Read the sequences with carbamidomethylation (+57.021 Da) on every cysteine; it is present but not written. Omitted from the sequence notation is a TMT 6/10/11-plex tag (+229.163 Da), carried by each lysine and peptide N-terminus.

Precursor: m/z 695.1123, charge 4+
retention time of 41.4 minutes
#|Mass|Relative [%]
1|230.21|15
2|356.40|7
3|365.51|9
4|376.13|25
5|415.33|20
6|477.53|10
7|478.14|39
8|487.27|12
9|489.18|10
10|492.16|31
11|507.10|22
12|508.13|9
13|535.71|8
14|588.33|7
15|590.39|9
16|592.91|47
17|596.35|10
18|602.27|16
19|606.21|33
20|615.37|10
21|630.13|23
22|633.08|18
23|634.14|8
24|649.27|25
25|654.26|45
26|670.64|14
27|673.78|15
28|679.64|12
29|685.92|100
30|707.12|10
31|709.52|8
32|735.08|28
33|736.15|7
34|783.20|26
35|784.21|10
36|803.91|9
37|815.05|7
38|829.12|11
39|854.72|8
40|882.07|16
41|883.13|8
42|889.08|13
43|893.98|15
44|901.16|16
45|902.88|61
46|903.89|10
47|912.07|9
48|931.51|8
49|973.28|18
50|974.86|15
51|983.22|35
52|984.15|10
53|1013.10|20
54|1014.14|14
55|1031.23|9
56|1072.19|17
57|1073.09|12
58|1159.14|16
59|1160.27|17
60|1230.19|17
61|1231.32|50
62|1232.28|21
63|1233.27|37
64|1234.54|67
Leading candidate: SSGATPVSGPPPPSASSTPAGQPTAVSR, probability 90%
Mods: only the fixed ones
Error: +0.2 ppm
Bond coverage: 11 of 27
Source protein: SRC kinase signaling inhibitor 1 (Srcin1, Q9QWI6)
Neutral mass: 2776.420 Da
Ion assignments: 376.13: a2+, 492.16: y10++, 535.71: b10++, 630.13: y6+, 633.08: b5+, 634.14: b5+ isotope, 803.91: b16++, 815.05: y8+, 829.12: b7+, 854.72: y18++, 902.88: y19++, 931.51: y20++, 973.28: b9+, 974.86: y21++, 983.22: y10+, 984.15: y10+ isotope, 1159.14: y25++, 1231.32: y27++

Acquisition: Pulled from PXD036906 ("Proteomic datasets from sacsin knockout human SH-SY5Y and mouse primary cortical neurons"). Taxon: Mus musculus. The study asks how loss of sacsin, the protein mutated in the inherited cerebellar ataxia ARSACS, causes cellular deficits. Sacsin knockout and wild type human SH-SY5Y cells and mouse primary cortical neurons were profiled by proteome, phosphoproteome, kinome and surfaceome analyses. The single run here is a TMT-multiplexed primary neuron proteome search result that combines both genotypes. The digestion used trypsin. Fragmentation was done with CID. Expect fragment mass errors of up to 0.5 m/z.